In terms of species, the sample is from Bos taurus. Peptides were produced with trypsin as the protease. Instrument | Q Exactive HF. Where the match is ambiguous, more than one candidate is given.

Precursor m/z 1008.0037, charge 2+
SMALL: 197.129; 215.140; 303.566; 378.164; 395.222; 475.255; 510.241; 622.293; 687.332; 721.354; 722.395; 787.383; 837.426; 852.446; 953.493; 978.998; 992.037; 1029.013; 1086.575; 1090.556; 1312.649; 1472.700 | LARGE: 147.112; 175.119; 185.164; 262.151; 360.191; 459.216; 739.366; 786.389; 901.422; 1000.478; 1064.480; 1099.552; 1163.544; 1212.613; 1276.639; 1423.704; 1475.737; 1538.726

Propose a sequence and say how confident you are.
LTYVDFLVYDVLDM(+15.99)HR (0.99)

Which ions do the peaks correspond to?
y1	175.119
b2-H2O	197.129
b2	215.140
b3-H2O	360.191
YVD internal	378.164
y3	459.216
VDFL internal	475.255
y4-CH4SO	510.241
y5	687.332
b6-H2O	721.354
y6-CH4SO	722.395
b6	739.366
y6	786.389
y7-CH4SO	837.426
b7	852.446
y7	901.422
y8-CH4SO	1000.478
y8	1064.480
y9-CH4SO	1099.552
y9	1163.544
y10	1276.639
y11	1423.704
y12	1538.726

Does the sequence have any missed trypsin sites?
The peptide contains none.

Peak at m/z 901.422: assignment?
The m/z 901.422 peak is y7, meaning the last 7 residues (DVLDMHR), charge 1+.